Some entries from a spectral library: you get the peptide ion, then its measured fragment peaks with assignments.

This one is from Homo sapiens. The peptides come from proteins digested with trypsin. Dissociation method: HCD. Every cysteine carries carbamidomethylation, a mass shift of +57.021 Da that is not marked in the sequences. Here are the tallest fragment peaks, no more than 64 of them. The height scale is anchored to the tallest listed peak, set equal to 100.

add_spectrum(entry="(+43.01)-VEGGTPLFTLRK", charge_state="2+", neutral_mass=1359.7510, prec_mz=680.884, peaks=[(101.071,9.7),(104.053,6.6),(110.072,14.2),(115.087,42.1,"a1"),(120.081,27.7,"imm F"),(129.102,24.0,"y1-18"),(130.086,12.8,"y1-17"),(136.076,14.9),(143.082,41.8,"b1"),(147.113,17.6,"y1"),(159.092,18.5),(175.119,8.4),(183.149,10.6,"internal PL-28"),(197.129,6.8),(198.087,8.2),(201.123,10.9),(211.144,8.8,"internal PL"),(226.082,9.6),(229.119,8.5),(233.165,15.1,"internal LF-28"),(234.145,22.7),(244.088,6.6),(261.158,12.4,"internal LF"),(272.124,11.2,"b2"),(327.130,11.5),(329.146,13.5,"b3"),(345.140,11.9,"internal EGGT"),(386.167,12.7,"b4"),(437.780,19.9,"y7^2"),(441.188,17.0),(451.173,7.1),(469.183,14.7),(517.347,11.9,"y4"),(536.319,8.5,"y10-18^2"),(545.328,12.2,"y10^2"),(546.286,11.3),(550.264,12.1),(581.284,6.9),(595.428,9.6),(600.842,13.2,"y11-18^2"),(609.845,16.2,"y11^2"),(659.380,9.9),(663.351,6.7),(664.418,17.8,"y5"),(670.842,7.1),(671.340,7.6),(671.877,7.6,"precursor-18^2"),(683.301,7.5),(693.357,6.9),(698.372,8.1),(746.461,10.9),(754.912,6.9),(760.401,54.5),(846.361,12.0),(847.352,6.9),(873.489,13.5),(874.552,100.0,"y7"),(904.493,10.4),(942.545,7.4),(971.439,8.5),(1032.433,6.8),(1032.629,7.9,"y9"),(1089.642,32.1,"y10"),(1218.685,21.3,"y11")])
Confidence in the match: confident, 99%

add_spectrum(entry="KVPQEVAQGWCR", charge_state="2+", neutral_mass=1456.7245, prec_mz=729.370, peaks=[(102.056,15.1,"imm E"),(110.072,33.9),(115.087,7.6),(116.070,3.8),(118.387,3.3),(120.082,18.2),(126.064,3.7),(129.103,100.0),(130.087,19.9),(136.076,20.3),(147.113,17.4),(152.558,3.4),(171.113,4.3),(175.119,28.3,"y1"),(198.124,4.5),(200.140,5.8),(212.103,4.8),(216.097,5.2),(226.118,8.8),(226.153,5.3),(232.141,5.0),(240.135,21.9),(258.144,5.0),(313.913,3.6),(335.211,5.7),(355.163,4.6,"internal PQE"),(355.284,3.5),(454.236,4.4),(578.251,8.0,"y4"),(657.304,4.4),(737.008,4.5),(777.341,24.3,"y6"),(778.354,5.1),(874.554,6.3),(876.412,18.7,"y7"),(1005.462,17.0,"y8"),(1230.566,18.0,"y10"),(1231.585,7.4)])
Confidence in the match: confident, 99%